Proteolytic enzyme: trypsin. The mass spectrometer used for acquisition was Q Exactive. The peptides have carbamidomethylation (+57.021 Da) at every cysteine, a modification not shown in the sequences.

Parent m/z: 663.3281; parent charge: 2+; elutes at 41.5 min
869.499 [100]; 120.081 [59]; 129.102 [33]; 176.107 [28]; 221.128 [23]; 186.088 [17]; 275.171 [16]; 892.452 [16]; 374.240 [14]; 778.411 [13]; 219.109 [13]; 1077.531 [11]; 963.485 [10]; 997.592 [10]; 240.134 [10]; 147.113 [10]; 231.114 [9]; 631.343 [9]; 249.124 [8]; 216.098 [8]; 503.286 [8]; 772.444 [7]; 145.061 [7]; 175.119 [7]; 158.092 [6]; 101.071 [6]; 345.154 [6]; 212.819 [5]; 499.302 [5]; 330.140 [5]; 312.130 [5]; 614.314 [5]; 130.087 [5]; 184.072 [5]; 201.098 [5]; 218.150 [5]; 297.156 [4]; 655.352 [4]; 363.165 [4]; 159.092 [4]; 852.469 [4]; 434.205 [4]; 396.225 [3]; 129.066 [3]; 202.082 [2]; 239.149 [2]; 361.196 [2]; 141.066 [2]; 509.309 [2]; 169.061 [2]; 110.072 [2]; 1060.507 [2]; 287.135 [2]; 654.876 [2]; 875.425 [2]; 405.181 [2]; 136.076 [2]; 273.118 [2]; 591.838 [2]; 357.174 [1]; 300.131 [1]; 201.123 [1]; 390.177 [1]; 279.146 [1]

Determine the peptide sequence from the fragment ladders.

A precursor at m/z 663.3281 with charge 2+ means a neutral mass of 1324.642 Da.

y ions read from the C-terminal end; the starting point is water plus a proton (19.018):
y1 147.113: +128.095 = K
y2 218.150: +71.037 = A
y3 275.171: +57.021 = G
y4 374.240: +99.069 = V
y5 503.286: +129.046 = E
y6 631.343: +128.057 = Q
y7 778.411: +147.068 = F
y8 892.452: +114.041 = N
y9 963.485: +71.033 = A
y10 1077.531: +114.046 = N
Intact peptide (MH+) less the final y ion: 248.12 = a gap that could be F + T

Start at 1.007 (a proton) and follow the b series from the N-terminus:
b2 249.124: +248.117 = a gap that could be F + T
b3 363.165: +114.041 = N
b4 434.205: +71.040 = A

That gives [gap 248.117]NANFQEVGAK; these steps do not settle the rest.

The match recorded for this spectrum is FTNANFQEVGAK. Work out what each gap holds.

248.117: FT, 248.116 by calculation
Total: 1324.641 Da calculated, 1324.642 Da from the precursor.

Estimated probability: 0.99
What each peak is:
101.071 → immonium Q
120.081 → immonium F
129.066 → internal GA
129.102 → y1-H2O
130.087 → y1-NH3
147.113 → y1
158.092 → internal NA-CO
186.088 → internal NA
201.123 → y2-NH3
216.098 → internal TN
218.150 → y2
221.128 → a2
231.114 → b2-H2O
249.124 → b2
275.171 → y3
287.135 → internal TNA
300.131 → internal NAN
345.154 → b3-H2O
357.174 → internal QEV
363.165 → b3
374.240 → y4
390.177 → internal NFQ
434.205 → b4
503.286 → y5
614.314 → y6-NH3
631.343 → y6
778.411 → y7
875.425 → y8-NH3
892.452 → y8
963.485 → y9
1060.507 → y10-NH3
1077.531 → y10
Likely interfering peptide: GSGQKPGLQIWR (2+, m/z 663.87): b2 145.061, y1 175.119, b3 202.082, b4 330.140, y2 361.196, y6 772.444, y7 869.499, y8 997.592